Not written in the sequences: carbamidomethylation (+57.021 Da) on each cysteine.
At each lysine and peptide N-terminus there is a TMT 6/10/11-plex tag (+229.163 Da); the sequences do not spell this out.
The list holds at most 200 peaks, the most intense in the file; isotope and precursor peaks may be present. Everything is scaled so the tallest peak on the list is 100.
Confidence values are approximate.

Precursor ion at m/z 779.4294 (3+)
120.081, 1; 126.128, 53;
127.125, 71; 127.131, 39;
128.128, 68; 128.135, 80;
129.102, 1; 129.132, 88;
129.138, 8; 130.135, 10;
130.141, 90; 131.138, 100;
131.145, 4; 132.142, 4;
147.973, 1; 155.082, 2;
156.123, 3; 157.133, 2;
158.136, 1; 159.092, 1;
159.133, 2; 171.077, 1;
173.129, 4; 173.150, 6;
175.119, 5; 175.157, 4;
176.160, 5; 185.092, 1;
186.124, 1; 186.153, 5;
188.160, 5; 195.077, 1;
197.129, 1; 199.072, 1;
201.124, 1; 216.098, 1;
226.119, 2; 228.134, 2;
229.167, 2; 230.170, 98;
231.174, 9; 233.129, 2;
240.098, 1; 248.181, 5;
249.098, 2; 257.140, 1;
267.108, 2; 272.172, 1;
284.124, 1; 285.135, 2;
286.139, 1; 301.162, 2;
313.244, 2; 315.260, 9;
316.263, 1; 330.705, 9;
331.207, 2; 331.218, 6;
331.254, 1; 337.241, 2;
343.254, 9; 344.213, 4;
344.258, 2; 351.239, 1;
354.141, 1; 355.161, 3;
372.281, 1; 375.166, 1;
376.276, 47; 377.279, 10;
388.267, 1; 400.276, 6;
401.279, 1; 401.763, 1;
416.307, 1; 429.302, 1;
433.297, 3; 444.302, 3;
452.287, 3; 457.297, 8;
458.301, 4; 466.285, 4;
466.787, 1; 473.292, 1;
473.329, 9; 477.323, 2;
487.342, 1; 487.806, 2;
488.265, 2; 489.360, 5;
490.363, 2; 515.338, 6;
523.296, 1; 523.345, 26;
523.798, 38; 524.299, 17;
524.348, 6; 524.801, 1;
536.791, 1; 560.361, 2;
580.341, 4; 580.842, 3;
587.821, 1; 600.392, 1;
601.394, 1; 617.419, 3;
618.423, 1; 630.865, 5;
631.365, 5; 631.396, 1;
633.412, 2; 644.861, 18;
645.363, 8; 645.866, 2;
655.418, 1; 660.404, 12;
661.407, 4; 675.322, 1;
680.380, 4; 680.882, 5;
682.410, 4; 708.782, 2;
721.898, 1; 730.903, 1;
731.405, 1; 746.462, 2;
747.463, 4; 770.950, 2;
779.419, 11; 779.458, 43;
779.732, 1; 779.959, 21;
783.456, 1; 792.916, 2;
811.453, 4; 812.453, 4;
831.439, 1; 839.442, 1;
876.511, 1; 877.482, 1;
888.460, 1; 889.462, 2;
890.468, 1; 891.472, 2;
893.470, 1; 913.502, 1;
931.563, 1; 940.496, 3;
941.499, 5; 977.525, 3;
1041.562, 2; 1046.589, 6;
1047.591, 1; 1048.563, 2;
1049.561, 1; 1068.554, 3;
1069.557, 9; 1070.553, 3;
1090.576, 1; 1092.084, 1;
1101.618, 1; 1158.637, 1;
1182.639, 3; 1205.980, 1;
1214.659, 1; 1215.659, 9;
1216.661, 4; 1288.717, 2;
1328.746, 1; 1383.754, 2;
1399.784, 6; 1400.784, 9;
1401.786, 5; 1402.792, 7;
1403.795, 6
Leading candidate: NKTEDLEATSEHFK (confidence 0.99)
Calculated monoisotopic mass: 2335.2628 Da; Mass error: +1.5 ppm; Explained intensity: 71%; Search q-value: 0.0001; Taxon: Mus musculus; Neutral mass: 2335.266 Da; Order not shown by the fragments: S10-E11
What each peak is: 376.276 [y1], 523.345 [y2], 660.404 [y3], 330.705 [y3++], 977.525 [y6], 1048.563 [y7], 344.213 [b1], 351.239 [b2++], 401.763 [b3++], 931.563 [b4], 466.285 [b4++], 1046.589 [b5], 523.798 [b5++], 580.341 [b6++], 1288.717 [b7], 644.861 [b7++], 680.380 [b8++], 730.903 [b9++], 721.898 [b9-H2O++], 354.141 [internal-SEH], 120.081 [imm. F], 230.170 [intact tag], 126.128 [reporter], 127.125 [reporter], 127.131 [reporter], 128.128 [reporter], 128.135 [reporter], 129.132 [reporter], 129.138 [reporter], 130.135 [reporter], 130.141 [reporter], 131.138 [reporter], 131.145 [reporter], 132.142 [reporter 13C], 231.174 [intact tag 13C], 331.207 [y3++ 13C], 377.279 [y1 13C], 466.787 [b4++ 13C], 524.299 [b5++ 13C], 524.348 [y2 13C], 524.801 [b5++ 13C2], 580.842 [b6++ 13C], 645.363 [b7++ 13C], 645.866 [b7++ 13C2], 661.407 [y3 13C], 680.882 [b8++ 13C], 731.405 [b9++ 13C], 1047.591 [b5 13C], 1049.561 [y7 13C]

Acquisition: Species: Mus musculus. Mice were colonized from birth with the minimal microbiota Oligo-MM with or without Extibacter muris and fed a low-fat or high-fat diet for eight weeks. Liver proteomes were measured by TMT-labelled untargeted proteomics to assess the effect of E. muris colonization. The digest was prepared with trypsin. Measurements were performed with Q Exactive HF as the instrument.